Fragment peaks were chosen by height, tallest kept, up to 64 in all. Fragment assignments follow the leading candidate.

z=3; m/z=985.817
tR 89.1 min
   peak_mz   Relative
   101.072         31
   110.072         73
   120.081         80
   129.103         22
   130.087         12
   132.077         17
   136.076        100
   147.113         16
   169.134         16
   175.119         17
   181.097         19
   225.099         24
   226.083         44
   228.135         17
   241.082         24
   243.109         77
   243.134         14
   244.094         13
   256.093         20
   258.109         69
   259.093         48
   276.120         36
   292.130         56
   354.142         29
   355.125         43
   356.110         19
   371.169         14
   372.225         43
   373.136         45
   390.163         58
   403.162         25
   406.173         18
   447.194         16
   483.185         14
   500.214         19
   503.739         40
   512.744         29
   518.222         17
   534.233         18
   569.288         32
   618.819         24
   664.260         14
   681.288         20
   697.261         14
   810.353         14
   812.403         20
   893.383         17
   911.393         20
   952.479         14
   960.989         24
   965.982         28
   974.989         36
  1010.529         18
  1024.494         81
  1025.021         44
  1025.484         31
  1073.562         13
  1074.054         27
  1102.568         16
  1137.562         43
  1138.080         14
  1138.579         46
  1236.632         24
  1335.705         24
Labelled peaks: 276.120 y2+ +QE | 390.163 y3+ +N | 518.222 y4+ +Q | 681.288 y5+ +Y | 1073.562 y19++ | 697.261 b5+ | 810.353 b6+ +I | 911.393 b7+ +T | 1024.494 b8+ +I | 512.744 b8++ | 1137.562 b9+ +I | 569.288 b9++ | 1236.632 b10+ +V | 618.819 b10++ | 1335.705 b11+ +V | 974.989 b16++ | 1074.054 b18++ +VV | 1102.568 b19++ +G | 1138.080 b20++ +A | 258.109 y2-H2O+ | 259.093 y2-NH3+ | 373.136 y3-NH3+ | 500.214 y4-H2O+ | 664.260 y5-NH3+ | 225.099 b3-H2O++ | 893.383 b7-H2O+ | 447.194 b7-H2O++ | 503.739 b8-H2O++ | 965.982 b16-H2O++ | 228.135 VQ internal | 243.109 QN internal | 292.130 YQ internal | 371.169 QNQ internal | 406.173 YQN internal | 534.233 YQNQ internal | 101.072 Imm-Q | 110.072 Imm-H | 120.081 Imm-F | 136.076 Imm-Y
Likeliest peptide: M(+15.99)YRDDITIIVVQFNSHVVGAYQNQE, very high, 99%
Elemental formula: C130H199N35O42S
Matched intensity: 69%
Bonds covered: 14 of 24

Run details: The sample material stems from Homo sapiens. The study develops a data-independent acquisition workflow for antibody-enriched diGly (ubiquitin remnant) peptides and applies it to TNF signaling and the circadian ubiquitinome in human cell lines. The sample: strain: U2OS; material: cells; treatment: MG132 (proteasome inhibitor); dose: 10 µM; time: 4 h; medium: DMEM with 10% fetal bovine serum; extract: diGly (K-ε-GG) antibody enrichment; fraction: pool P1. The digestion used trypsin. The mass spectrometer used was Q Exactive, with HCD as the fragmentation method.